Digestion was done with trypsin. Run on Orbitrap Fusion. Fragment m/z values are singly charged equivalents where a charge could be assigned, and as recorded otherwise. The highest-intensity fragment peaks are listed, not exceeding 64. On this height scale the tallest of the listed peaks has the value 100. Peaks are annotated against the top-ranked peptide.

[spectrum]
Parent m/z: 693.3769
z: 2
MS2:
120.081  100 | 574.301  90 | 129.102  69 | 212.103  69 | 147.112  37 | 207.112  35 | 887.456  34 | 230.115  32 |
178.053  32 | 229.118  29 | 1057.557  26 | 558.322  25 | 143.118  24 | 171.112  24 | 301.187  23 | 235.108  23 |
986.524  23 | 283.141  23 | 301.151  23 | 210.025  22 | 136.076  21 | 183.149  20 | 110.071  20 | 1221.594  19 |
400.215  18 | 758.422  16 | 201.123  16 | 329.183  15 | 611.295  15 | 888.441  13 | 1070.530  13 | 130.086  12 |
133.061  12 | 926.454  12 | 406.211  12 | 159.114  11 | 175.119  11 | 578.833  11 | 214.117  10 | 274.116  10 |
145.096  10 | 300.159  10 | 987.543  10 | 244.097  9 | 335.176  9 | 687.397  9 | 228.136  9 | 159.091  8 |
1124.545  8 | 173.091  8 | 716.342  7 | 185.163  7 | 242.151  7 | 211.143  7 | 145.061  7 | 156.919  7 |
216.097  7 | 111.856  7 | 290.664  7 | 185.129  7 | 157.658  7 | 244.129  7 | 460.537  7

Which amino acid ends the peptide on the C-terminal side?
K, that is, lysine.

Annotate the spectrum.
y1-H2O at 129.102 | y1-NH3 at 130.086 | y1 at 147.112 | b3-H2O at 212.103 | b3 at 230.115 | int. AVA at 242.151 | a4 at 301.187 | b4 at 329.183 | y3 at 335.176 | b5 at 400.215 | y4 at 406.211 | y6 at 574.301 | y12++ at 578.833 | y7 at 687.397 | y8 at 758.422 | y9 at 887.456 | y10 at 986.524 | y11 at 1057.557

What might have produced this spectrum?
ASAVAVEALPAAGMK [0.99]

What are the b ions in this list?
b3, b4 and b5.

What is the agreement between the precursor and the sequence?
That is an error of +0.6 ppm, since the calculated m/z is 693.3765.

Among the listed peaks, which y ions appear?
y1, y3, y4, y6, y7, y8, y9, y10, y11 and y12.

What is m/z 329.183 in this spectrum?
The identity of the m/z 329.183 peak is b4: the first 4 residues (ASAV), charge 1+.